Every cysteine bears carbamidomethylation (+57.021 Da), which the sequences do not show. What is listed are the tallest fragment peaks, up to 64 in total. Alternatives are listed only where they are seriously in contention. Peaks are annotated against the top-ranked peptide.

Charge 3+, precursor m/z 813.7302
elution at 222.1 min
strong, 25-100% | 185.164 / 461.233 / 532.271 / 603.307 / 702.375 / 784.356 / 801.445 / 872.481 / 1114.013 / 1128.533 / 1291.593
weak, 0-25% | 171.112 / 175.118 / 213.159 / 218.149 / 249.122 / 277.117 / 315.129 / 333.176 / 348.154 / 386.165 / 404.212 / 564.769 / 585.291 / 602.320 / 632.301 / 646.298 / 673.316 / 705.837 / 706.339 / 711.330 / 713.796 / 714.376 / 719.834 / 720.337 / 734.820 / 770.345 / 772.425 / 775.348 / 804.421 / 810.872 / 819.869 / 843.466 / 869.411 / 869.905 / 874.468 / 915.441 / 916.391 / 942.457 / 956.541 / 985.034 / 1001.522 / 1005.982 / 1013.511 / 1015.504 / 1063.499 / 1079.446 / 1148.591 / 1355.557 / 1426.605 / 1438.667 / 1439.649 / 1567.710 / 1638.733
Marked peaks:
| m/z | ion |
|---|---|
| 171.112 | AV internal |
| 185.164 | a2 |
| 213.159 | b2 |
| 218.149 | y2 |
| 249.122 | FE-CO internal |
| 277.117 | FE internal |
| 315.129 | AGAD internal |
| 333.176 | y3 |
| 348.154 | FEA internal |
| 404.212 | y4 |
| 461.233 | y5 |
| 532.271 | y6 |
| 564.769 | b10++ |
| 585.291 | y7-H2O |
| 603.307 | y7 |
| 646.298 | b11++ |
| 702.375 | y8 |
| 714.376 | b6 |
| 719.834 | b12++ |
| 720.337 | b12++ iso1 |
| 775.348 | b13-H2O++ |
| 784.356 | b13++ |
| 801.445 | y9 |
| 810.872 | b14-H2O++ |
| 819.869 | b14++ |
| 869.411 | b15++ |
| 869.905 | b15++ iso1 |
| 872.481 | y10 |
| 1001.522 | y11 |
| 1005.982 | y19++ |
| 1013.511 | b9 |
| 1063.499 | y20++ |
| 1114.013 | y21++ |
| 1128.533 | b10 |
| 1148.591 | y12 |
| 1291.593 | b11 |
| 1438.667 | b12 |
| 1567.710 | b13 |
| 1638.733 | b14 |
Peptide call: VLTDERPMADYFEAVVAAGADAK
ID confidence: 99%
Other candidates: -
Elemental formula: C107H167N27O36S; Calculated mass: 2438.1788 Da; Precursor mass error: -4.1 ppm; Matched intensity: 81%; Bond coverage: 17 of 22; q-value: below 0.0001; Precursor neutral mass: 2438.169 Da

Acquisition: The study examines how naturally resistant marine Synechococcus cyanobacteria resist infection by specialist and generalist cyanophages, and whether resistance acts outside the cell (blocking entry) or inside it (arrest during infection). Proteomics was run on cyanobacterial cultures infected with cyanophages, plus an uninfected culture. Enzyme used for proteolysis: trypsin. Instrument and fragmentation method: Q Exactive, HCD.